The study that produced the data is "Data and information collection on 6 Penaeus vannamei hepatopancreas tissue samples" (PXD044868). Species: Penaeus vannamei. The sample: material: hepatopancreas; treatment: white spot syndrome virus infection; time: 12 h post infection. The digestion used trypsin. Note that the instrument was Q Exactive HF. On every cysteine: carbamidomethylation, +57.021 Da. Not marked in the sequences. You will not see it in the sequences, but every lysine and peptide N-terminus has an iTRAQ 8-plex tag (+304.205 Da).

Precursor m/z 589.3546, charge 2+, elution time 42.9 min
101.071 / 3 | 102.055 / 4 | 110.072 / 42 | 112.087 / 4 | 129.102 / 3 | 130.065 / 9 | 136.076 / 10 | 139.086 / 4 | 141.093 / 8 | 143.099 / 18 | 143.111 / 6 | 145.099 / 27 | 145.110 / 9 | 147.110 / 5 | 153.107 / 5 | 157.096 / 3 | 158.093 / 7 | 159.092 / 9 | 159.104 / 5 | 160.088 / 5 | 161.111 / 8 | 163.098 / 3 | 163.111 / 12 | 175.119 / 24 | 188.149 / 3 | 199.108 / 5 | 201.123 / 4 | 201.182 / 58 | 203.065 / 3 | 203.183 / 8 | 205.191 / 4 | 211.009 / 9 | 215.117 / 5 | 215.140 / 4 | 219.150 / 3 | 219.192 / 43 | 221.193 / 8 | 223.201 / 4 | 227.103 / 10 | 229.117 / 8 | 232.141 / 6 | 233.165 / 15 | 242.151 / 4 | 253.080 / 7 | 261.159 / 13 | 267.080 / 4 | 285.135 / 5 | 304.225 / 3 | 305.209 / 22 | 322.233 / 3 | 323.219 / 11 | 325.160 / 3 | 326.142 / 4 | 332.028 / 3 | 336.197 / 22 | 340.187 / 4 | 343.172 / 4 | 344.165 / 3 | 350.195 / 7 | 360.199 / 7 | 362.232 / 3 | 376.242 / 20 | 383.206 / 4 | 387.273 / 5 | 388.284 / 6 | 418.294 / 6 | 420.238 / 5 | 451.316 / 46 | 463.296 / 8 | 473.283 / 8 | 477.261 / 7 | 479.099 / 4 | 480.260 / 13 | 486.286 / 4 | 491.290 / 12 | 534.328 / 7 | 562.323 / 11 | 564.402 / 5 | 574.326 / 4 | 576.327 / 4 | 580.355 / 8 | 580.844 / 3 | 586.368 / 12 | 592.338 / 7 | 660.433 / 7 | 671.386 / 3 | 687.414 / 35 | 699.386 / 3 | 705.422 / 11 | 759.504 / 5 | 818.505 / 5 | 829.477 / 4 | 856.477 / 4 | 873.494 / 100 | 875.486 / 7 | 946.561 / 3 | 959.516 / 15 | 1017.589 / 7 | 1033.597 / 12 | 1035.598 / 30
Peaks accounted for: y1+ at 175.119; y2+ at 232.141; y3+ at 360.199; y4+ at 473.283; y5+ at 586.368; y6+ at 687.414; b1+ at 491.290; b2+ at 592.338; b3+ at 705.422; b4+ at 818.505; b5+ at 946.561; y1-NH3+ at 158.093; y2-NH3+ at 215.117; y3-NH3+ at 343.172; b2-H2O+ at 574.326; a1+ at 463.296; prec-H2O++ at 580.355; prec-NH3++ at 580.844; immonium Q at 101.071; immonium R-NH3 at 112.087; immonium W at 159.092
Interpretation: WTLIQGR
Reliability: confident
Modified residues: only the fixed ones | Formula: C47[13C]7H88N15[15N]O13 | Theoretical neutral mass: 1176.6922 Da | Mass error: +2.1 ppm | Backbone bonds with an ion: 6 of 6 | Stretches of unproven order: none